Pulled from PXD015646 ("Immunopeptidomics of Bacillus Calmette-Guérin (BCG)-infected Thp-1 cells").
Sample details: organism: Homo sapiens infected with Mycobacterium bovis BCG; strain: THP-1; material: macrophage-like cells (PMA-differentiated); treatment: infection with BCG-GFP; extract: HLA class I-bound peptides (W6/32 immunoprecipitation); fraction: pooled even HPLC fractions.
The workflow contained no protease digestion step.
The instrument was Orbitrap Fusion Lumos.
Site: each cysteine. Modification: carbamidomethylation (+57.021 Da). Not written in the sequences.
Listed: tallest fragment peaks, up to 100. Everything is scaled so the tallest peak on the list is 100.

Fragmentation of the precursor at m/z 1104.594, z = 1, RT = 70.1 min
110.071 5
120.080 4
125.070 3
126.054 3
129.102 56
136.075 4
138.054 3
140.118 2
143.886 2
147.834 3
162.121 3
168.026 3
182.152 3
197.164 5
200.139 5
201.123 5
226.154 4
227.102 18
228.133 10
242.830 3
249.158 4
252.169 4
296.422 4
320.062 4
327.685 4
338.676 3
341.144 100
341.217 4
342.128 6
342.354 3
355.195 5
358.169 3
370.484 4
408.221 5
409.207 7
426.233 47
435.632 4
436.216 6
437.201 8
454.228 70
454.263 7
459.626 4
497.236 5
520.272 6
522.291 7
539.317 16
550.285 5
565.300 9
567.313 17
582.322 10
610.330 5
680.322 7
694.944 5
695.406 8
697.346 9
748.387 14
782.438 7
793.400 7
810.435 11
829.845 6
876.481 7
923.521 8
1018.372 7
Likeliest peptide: DLKPENILY 0.45; else DLKPENLLY 0.45
The I/L forms fit the peaks equally well.
Observed mass: 1103.587 Da
Peak labels (first sequence):
mz,ion
136.08,imm. Y
201.12,a2
454.26,b4
522.29,y4
565.30,b5-H2O
680.32,b6-NH3
697.35,b6
748.39,y6
782.44,a7
810.44,b7
876.48,y7
923.52,b8